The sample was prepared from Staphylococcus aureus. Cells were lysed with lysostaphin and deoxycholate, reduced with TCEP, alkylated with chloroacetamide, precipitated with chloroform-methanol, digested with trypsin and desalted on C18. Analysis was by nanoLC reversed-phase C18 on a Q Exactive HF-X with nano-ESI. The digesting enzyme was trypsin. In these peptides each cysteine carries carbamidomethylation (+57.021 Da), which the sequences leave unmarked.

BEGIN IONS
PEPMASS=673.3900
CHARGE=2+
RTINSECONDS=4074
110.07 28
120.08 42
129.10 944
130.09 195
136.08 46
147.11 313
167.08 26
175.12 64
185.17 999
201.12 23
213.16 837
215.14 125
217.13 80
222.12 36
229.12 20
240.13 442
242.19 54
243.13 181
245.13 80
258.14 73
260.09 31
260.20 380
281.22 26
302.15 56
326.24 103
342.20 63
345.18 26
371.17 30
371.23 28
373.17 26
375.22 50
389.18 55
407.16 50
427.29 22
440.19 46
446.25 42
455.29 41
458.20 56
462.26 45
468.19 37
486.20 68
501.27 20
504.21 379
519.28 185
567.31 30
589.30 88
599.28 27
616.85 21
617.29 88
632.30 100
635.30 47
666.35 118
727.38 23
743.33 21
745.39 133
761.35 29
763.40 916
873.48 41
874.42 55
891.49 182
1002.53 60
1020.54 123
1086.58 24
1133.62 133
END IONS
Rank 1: LVIEKPFGSDLK (confidence 99%)
Mods: none; Elemental formula: C63H104N14O18
Identified fragments: 147.11 [y1], 260.20 [y2], 375.22 [y3], 462.26 [y4], 519.28 [y5], 666.35 [y6], 763.40 [y7], 891.49 [y8], 446.25 [y8²⁺], 1020.54 [y9], 1133.62 [y10], 567.31 [y10²⁺], 616.85 [y11²⁺], 213.16 [b2], 326.24 [b3], 455.29 [b4], 1086.58 [b10], 129.10 [y1-H2O], 130.09 [y1-NH3], 242.19 [y2-H2O], 501.27 [y5-H2O], 745.39 [y7-H2O], 873.48 [y8-H2O], 1002.53 [y9-H2O], 185.17 [a2], 427.29 [a4], 201.12 [internal DL-CO], 215.14 [internal IE-CO], 217.13 [internal PF-CO], 229.12 [internal DL], 240.13 [internal EK-H2O], 243.13 [internal IE], 245.13 [internal PF], 258.14 [internal EK], 260.09 [internal GSD], 302.15 [internal PFG], 342.20 [internal VIE], 371.23 [internal IEK], 373.17 [internal GSDL], 389.18 [internal PFGS], 407.16 [internal FGSD], 504.21 [internal PFGSD], 617.29 [internal PFGSDL], 120.08 [Imm-F]